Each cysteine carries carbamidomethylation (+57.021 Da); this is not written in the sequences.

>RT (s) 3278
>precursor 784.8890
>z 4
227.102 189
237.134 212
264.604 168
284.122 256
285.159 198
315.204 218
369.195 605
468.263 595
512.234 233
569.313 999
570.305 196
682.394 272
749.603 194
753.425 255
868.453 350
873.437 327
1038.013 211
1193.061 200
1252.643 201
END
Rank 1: AAPEGIDVYFDNVGGEHLEAAIDAITVHGR (90%)
Modifications: none
Chemical formula: C138H210N38O46
Error: +0.2 ppm
Bond coverage: 8 of 29
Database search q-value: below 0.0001
Taxon: Amycolatopsis mediterranei
Observed mass: 3135.527 Da
Explained peaks: 227.102 internal PE | 284.122 internal PEG | 285.159 y5 2+ | 369.195 y3 | 468.263 y4 | 569.313 y5 | 682.394 y6 | 753.425 y7 | 868.453 y8 | 873.437 y17 2+ | 1252.643 y12

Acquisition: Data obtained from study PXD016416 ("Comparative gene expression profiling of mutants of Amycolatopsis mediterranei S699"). Sample from Amycolatopsis mediterranei S699. The protein sample was treated with trypsin for digestion. Spectra were acquired on Q Exactive.